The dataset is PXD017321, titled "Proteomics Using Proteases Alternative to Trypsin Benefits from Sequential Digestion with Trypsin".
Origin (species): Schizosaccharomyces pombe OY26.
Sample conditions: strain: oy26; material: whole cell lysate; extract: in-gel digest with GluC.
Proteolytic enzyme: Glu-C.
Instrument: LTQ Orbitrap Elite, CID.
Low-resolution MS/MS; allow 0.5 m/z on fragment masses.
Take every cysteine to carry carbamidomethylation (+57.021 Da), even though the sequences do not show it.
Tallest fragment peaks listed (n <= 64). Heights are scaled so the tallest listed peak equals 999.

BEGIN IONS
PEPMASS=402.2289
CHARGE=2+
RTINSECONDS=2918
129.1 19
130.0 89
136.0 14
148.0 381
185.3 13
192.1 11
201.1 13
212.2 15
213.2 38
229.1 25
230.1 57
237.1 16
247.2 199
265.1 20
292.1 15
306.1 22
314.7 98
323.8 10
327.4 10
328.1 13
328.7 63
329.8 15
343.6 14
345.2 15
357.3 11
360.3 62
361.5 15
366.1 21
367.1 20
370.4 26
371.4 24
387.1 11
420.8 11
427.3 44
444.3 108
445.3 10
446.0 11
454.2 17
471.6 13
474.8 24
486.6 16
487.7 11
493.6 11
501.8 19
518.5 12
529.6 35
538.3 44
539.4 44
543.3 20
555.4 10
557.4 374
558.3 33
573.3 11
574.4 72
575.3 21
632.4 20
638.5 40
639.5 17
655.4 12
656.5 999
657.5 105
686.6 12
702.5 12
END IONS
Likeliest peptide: TKDVLVE (prob. 0.99)
Elemental formula: C35H62N8O13; Calculated monoisotopic mass: 802.4436 Da; Mass error: -0.5 ppm; Matched intensity: 73%; Measured neutral mass: 802.443 Da; Order not fixed by the main ion series: T1-K2, D3-V4
Fragment ions:
* 130.0 = y1-H2O
* 148.0 = y1
* 213.2 = b2-NH3
* 229.1 = y2-H2O
* 247.2 = y2
* 360.3 = y3
* 427.3 = b4-NH3
* 444.3 = b4
* 445.3 = b4 M+1
* 557.4 = b5
* 558.3 = b5 M+1
* 574.4 = y5
* 575.3 = y5 M+1
* 638.5 = b6-H2O
* 656.5 = b6
* 657.5 = b6 M+1